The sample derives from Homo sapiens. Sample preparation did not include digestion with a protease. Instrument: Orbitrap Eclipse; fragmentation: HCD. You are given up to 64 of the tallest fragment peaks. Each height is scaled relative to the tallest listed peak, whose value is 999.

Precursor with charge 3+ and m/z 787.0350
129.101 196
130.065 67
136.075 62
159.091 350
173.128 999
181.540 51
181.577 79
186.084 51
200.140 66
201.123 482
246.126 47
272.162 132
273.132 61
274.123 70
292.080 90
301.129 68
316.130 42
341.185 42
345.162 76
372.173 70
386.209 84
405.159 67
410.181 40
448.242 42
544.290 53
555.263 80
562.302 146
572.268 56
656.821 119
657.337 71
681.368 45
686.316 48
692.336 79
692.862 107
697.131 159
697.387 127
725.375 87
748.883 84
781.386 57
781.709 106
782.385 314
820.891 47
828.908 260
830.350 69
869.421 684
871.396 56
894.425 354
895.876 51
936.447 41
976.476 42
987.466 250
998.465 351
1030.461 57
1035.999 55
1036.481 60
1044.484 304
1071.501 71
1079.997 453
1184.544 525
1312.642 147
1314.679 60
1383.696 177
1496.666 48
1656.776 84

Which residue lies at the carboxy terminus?
Threonine, T.

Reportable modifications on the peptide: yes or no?
Yes. Reportable: carbamidomethylation on C7.

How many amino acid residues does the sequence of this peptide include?
Its length is 20 residues.

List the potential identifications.
SLANWMC[Carbamidomethyl]LAKWESGYNTRAT, 99%

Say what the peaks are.
| m/z | ion |
|---|---|
| 136.075 | Imm-Y |
| 159.091 | Imm-W |
| 173.128 | a2 |
| 200.140 | internal AK |
| 201.123 | b2 |
| 272.162 | b3 |
| 274.123 | internal C[Carbamidomethyl]L |
| 292.080 | internal MC[Carbamidomethyl] |
| 316.130 | internal WE |
| 345.162 | internal C[Carbamidomethyl]LA |
| 372.173 | internal ANW |
| 386.209 | b4 |
| 544.290 | y5-H2O |
| 555.263 | b5-NH3 |
| 562.302 | y5 |
| 656.821 | y11^2+ |
| 686.316 | b6-NH3 |
| 692.336 | y12^2+ |
| 725.375 | y6 |
| 748.883 | y13^2+ |
| 782.385 | y7 |
| 828.908 | y14^2+ |
| 869.421 | y8 |
| 894.425 | y15^2+ |
| 987.466 | y16^2+ |
| 998.465 | y9 |
| 1030.461 | b9-NH3 |
| 1044.484 | y17^2+ |
| 1071.501 | y18-NH3^2+ |
| 1079.997 | y18^2+ |
| 1184.544 | y10 |
| 1312.642 | y11 |
| 1383.696 | y12 |
| 1656.776 | y14 |

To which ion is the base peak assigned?
That peak, m/z 173.128, is a2: the first 2 residues (SL), charge 1+, minus CO.

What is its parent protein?
Lysozyme C (LYZ, P61626), residues 42 to 61.

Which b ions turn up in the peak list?
b2, b3 and b4.